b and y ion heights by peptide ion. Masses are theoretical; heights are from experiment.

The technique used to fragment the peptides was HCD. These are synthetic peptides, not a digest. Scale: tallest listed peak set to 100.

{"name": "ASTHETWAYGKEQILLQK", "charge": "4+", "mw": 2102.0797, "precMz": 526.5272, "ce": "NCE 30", "MZ": [1056.641, 999.620, 884.390, 871.525, 853.959, 813.353, 789.438, 745.339, 742.482, 738.914, 678.021, 649.011, 645.874, 627.273, 615.328, 614.424, 610.356, 528.824, 526.628, 501.340, 500.314, 442.698, 407.240, 407.180, 397.183, 388.255, 314.140, 275.171, 159.076, 147.113], "h": [5, 3, 10, 18, 7, 12, 4, 8, 7, 8, 20, 9, 68, 32, 9, 7, 100, 64, 8, 22, 8, 2, 3, 8, 3, 18, 2, 15, 7, 21], "label": ["y(9)", "y(8)", "b(8)", "y(7)", "y(14)++", "b(7)", "y(13)++", "b(13)++", "y(6)", "y(12)++", "y(17)+++", "y(16)+++", "y(11)++", "b(6)", "y(15)+++", "y(5)", "y(10)++", "y(9)++", "y(13)+++", "y(4)", "y(8)++", "b(8)++", "y(10)+++", "b(7)++", "b(4)", "y(3)", "b(6)++", "y(2)", "b(2)", "y(1)"]}

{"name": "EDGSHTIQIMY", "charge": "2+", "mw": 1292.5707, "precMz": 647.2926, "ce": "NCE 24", "MZ": [1112.504, 981.464, 868.380, 740.321, 627.237, 556.756, 554.264, 491.235, 434.693, 426.206, 314.122, 313.122, 182.081], "h": [27, 100, 41, 6, 2, 21, 3, 51, 17, 6, 4, 54, 37], "label": ["b(10)", "b(9)", "b(8)", "b(7)", "b(6)", "b(10)++", "y(4)", "b(9)++", "b(8)++", "y(3)", "b(6)++", "y(2)", "y(1)"]}

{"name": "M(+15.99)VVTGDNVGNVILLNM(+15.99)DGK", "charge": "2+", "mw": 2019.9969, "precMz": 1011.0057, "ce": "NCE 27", "MZ": [1774.900, 1675.832, 1574.784, 1517.763, 1441.772, 1402.736, 1328.688, 1288.693, 1215.604, 1189.625, 1132.603, 1102.520, 1018.560, 1003.451, 919.492, 889.408, 887.954, 838.420, 832.387, 806.408, 733.319, 693.324, 619.276, 580.240, 504.249, 466.197, 447.227, 346.180, 319.161, 247.111, 204.134, 147.113], "h": [7, 32, 21, 7, 4, 12, 5, 11, 11, 66, 10, 16, 14, 9, 44, 4, 8, 8, 33, 79, 13, 55, 10, 84, 5, 20, 22, 100, 10, 72, 10, 2], "label": ["y(17)", "y(16)", "y(15)", "y(14)", "b(14)", "y(13)", "b(13)", "y(12)", "b(12)", "y(11)", "y(10)", "b(11)", "y(9)", "b(10)", "y(8)", "b(9)", "y(17)++", "y(16)++", "b(8)", "y(7)", "b(7)", "y(6)", "b(6)", "y(5)", "b(5)", "y(4)", "b(4)", "b(3)", "y(3)", "b(2)", "y(2)", "y(1)"]}

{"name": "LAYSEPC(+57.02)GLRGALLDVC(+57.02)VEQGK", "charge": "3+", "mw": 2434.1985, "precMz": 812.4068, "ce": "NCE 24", "MZ": [1161.564, 1160.598, 1126.046, 1047.514, 1044.514, 1000.998, 936.477, 934.430, 887.951, 819.403, 808.909, 807.935, 722.882, 720.334, 694.853, 638.311, 602.793, 564.266, 560.304, 524.261, 461.235, 435.224, 348.192, 332.193, 204.134, 185.128], "h": [11, 2, 38, 5, 38, 15, 100, 8, 2, 6, 2, 3, 2, 6, 3, 3, 1, 9, 2, 1, 4, 4, 10, 3, 2, 24], "label": ["y(21)++", "y(10)", "y(20)++", "y(9)", "y(19)++", "y(18)++", "y(17)++", "y(8)", "y(16)++", "y(7)", "b(15)++", "y(15)++", "y(13)++", "y(6)", "b(13)++", "b(12)++", "b(11)++", "b(5)", "y(5)", "y(9)++", "y(4)", "b(4)", "b(3)", "y(3)", "y(2)", "b(2)"]}

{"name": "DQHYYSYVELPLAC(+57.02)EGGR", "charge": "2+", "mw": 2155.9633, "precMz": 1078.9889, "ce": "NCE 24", "MZ": [1868.816, 1776.826, 1739.773, 1613.763, 1579.743, 1450.699, 1363.667, 1298.569, 1200.604, 1185.485, 1101.536, 1056.442, 1021.475, 972.493, 957.446, 859.409, 794.310, 762.356, 707.278, 649.272, 578.235, 544.215, 418.204, 381.152, 289.162, 175.119], "h": [2, 15, 3, 39, 3, 38, 17, 43, 28, 29, 44, 27, 24, 27, 36, 100, 19, 3, 34, 7, 13, 57, 4, 47, 6, 4], "label": ["b(15)", "y(15)", "b(14)", "y(14)", "b(13)", "y(13)", "y(12)", "b(10)", "y(11)", "b(9)", "y(10)", "b(8)", "y(17)++", "y(9)", "y(16)++", "y(8)", "b(6)", "y(7)", "b(5)", "y(6)", "y(5)", "b(4)", "y(4)", "b(3)", "y(3)", "y(1)"]}

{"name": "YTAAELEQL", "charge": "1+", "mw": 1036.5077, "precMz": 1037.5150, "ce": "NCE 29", "MZ": [778.362, 649.319, 536.235, 502.287, 407.193, 389.203, 336.155, 265.118, 260.160], "h": [42, 56, 100, 23, 67, 23, 39, 41, 76], "label": ["b(7)", "b(6)", "b(5)", "y(4)", "b(4)", "y(3)", "b(3)", "b(2)", "y(2)"]}

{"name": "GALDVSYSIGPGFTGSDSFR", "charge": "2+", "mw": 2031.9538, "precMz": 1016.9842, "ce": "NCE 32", "MZ": [1676.792, 1577.723, 1490.691, 1327.628, 1240.596, 1127.512, 1070.490, 973.437, 916.416, 793.373, 769.348, 668.300, 543.277, 524.246, 456.245, 409.219, 357.177, 242.150, 175.119, 129.066], "h": [6, 28, 18, 42, 27, 100, 48, 3, 4, 3, 7, 4, 4, 4, 6, 19, 17, 6, 5, 1], "label": ["y(16)", "y(15)", "y(14)", "y(13)", "y(12)", "y(11)", "y(10)", "y(9)", "y(8)", "b(8)", "y(7)", "y(6)", "b(6)", "y(4)", "b(5)", "y(3)", "b(4)", "b(3)", "y(1)", "b(2)"]}

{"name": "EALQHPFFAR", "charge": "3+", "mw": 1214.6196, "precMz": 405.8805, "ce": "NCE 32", "MZ": [774.405, 637.346, 540.293, 508.277, 393.224, 387.706, 319.176, 246.156, 201.087, 175.119], "h": [9, 100, 15, 2, 14, 9, 11, 5, 1, 10], "label": ["y(6)", "y(5)", "y(4)", "y(8)++", "y(3)", "y(6)++", "y(5)++", "y(2)", "b(2)", "y(1)"]}

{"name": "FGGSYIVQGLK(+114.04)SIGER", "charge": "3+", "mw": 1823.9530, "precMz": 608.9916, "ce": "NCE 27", "MZ": [1313.754, 1200.670, 1101.601, 1022.531, 973.543, 916.521, 909.446, 852.425, 839.450, 810.939, 803.437, 782.428, 761.407, 738.912, 724.366, 657.380, 625.298, 600.838, 561.299, 551.304, 512.214, 487.275, 474.267, 458.764, 402.222, 361.183, 349.151, 304.162, 262.119, 205.097, 175.119], "h": [4, 26, 38, 5, 73, 14, 6, 5, 100, 64, 46, 28, 10, 32, 8, 28, 17, 49, 73, 22, 10, 24, 19, 6, 26, 40, 8, 5, 16, 49, 14], "label": ["y(11)", "y(10)", "y(9)", "b(10)", "y(8)", "y(7)", "b(9)", "b(8)", "y(15)++", "y(14)++", "y(6)", "y(13)++", "b(14)++", "y(12)++", "b(7)", "y(11)++", "b(6)", "y(10)++", "y(5)", "y(9)++", "b(5)", "y(8)++", "y(4)", "y(7)++", "y(6)++", "y(3)", "b(4)", "y(2)", "b(3)", "b(2)", "y(1)"]}

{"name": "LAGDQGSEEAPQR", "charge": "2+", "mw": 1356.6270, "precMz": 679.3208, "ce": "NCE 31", "MZ": [1244.550, 1173.513, 1116.492, 1001.465, 958.411, 887.374, 873.406, 816.385, 729.353, 622.779, 600.310, 587.260, 558.749, 542.257, 501.236, 485.235, 471.267, 400.230, 357.177, 303.178, 242.150, 185.128, 175.119], "h": [9, 49, 10, 28, 2, 1, 100, 32, 25, 8, 30, 2, 2, 2, 6, 5, 42, 70, 16, 4, 9, 35, 10], "label": ["y(12)", "y(11)", "y(10)", "y(9)", "b(10)", "b(9)", "y(8)", "y(7)", "y(6)", "y(12)++", "y(5)", "y(11)++", "y(10)++", "b(6)", "y(9)++", "b(5)", "y(4)", "y(3)", "b(4)", "y(2)", "b(3)", "b(2)", "y(1)"]}

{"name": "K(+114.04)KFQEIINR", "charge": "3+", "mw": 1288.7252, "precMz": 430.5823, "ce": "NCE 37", "MZ": [1047.595, 919.500, 775.410, 772.431, 646.367, 644.373, 524.301, 515.330, 402.246, 371.240, 289.162, 201.627, 175.119], "h": [5, 25, 1, 12, 3, 23, 4, 42, 100, 2, 33, 2, 25], "label": ["y(8)", "y(7)", "b(5)", "y(6)", "b(4)", "y(5)", "y(8)++", "y(4)", "y(3)", "b(2)", "y(2)", "y(3)++", "y(1)"]}

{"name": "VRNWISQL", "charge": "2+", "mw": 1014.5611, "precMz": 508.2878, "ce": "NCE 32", "MZ": [916.500, 884.474, 756.415, 669.383, 646.356, 556.299, 442.741, 378.711, 370.220, 347.193, 335.195, 278.653, 260.160, 256.177, 132.102], "h": [2, 38, 45, 100, 3, 87, 6, 10, 12, 9, 4, 16, 10, 6, 29], "label": ["y(7)", "b(7)", "b(6)", "b(5)", "y(5)", "b(4)", "b(7)++", "b(6)++", "b(3)", "y(3)", "b(5)++", "b(4)++", "y(2)", "b(2)", "y(1)"]}